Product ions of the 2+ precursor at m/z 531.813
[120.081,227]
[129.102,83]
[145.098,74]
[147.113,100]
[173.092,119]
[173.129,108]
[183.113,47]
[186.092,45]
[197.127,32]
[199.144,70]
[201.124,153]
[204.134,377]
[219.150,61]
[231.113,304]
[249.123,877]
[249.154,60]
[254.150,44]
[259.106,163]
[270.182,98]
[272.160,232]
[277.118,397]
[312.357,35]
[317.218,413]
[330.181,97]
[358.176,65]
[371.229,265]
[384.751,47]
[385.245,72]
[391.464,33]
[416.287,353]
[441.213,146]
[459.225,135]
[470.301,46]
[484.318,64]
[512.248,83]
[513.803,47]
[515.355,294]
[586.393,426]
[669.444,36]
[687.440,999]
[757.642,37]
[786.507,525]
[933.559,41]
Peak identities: 147.113 -> y1 | 204.134 -> y2 | 317.218 -> y3 | 416.287 -> y4 | 515.355 -> y5 | 586.393 -> y6 | 687.440 -> y7 | 786.507 -> y8 | 277.118 -> b2 | 129.102 -> y1-H2O | 384.751 -> y8-H2O++ | 385.245 -> y8-NH3++ | 259.106 -> b2-H2O | 358.176 -> b3-H2O | 459.225 -> b4-H2O | 249.123 -> a2 | 145.098 -> internal TA-CO | 173.092 -> internal TA | 173.129 -> internal VT-CO | 183.113 -> internal VT-H2O | 199.144 -> internal VV | 201.124 -> internal VT | 254.150 -> internal VTA-H2O | 270.182 -> internal AVV | 272.160 -> internal VTA | 371.229 -> internal VTAV | 120.081 -> imm F
Candidates, best first:
* EFVTAVVLGK, probability 99%
PTMs: none; Chemical formula: C50H83N11O14; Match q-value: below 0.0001; Precursor neutral mass: 1061.611 Da; Residues the ladder does not order: E1-F2

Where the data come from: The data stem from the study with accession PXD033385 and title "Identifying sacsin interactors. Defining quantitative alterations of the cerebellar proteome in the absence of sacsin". Species listed for the study: Homo sapiens and Mus musculus. Sample details: strain: C57BL/6; material: cerebellum; genotype: wild type; extract: whole tissue lysate (8 M urea); method: Orbitrap Exploris 480. The protein sample was treated with trypsin for digestion. The spectra were recorded with HCD fragmentation.